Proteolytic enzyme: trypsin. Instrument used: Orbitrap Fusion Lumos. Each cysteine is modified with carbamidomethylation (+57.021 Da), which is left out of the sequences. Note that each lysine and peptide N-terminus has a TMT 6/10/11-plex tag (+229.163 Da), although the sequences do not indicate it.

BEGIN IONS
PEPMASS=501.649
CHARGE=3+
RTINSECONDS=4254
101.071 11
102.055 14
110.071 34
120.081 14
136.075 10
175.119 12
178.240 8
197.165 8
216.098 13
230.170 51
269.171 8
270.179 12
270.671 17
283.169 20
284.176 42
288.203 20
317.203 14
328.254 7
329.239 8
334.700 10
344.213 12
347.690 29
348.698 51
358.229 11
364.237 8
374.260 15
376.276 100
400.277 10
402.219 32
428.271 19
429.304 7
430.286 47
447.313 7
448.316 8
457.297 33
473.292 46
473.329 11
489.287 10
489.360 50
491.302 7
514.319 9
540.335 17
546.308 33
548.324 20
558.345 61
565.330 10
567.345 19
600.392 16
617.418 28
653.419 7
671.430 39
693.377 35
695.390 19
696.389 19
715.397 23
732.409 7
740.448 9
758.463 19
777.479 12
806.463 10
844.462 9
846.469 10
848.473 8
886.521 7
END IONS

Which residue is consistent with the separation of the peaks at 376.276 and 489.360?
That is a gap of 113.084, so it matches leucine or isoleucine (L/I) (residue mass 113.084).

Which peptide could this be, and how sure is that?
#1 NLTLSQQLK: 99%

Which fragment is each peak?
imm. Q 101.07, cleaved tag 230.17, b1 344.21, y1 376.28, a2 429.30, b2 457.30, y2 489.36, b3-H2O 540.34, b3 558.35, y3-NH3 600.39, y3 617.42, b4-H2O 653.42, b4 671.43, b5-H2O 740.45, b5 758.46, b6 886.52

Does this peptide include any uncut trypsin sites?
No site was missed.

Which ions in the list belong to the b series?
b1, b2, b3, b4, b5 and b6.

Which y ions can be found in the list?
y1, y2 and y3.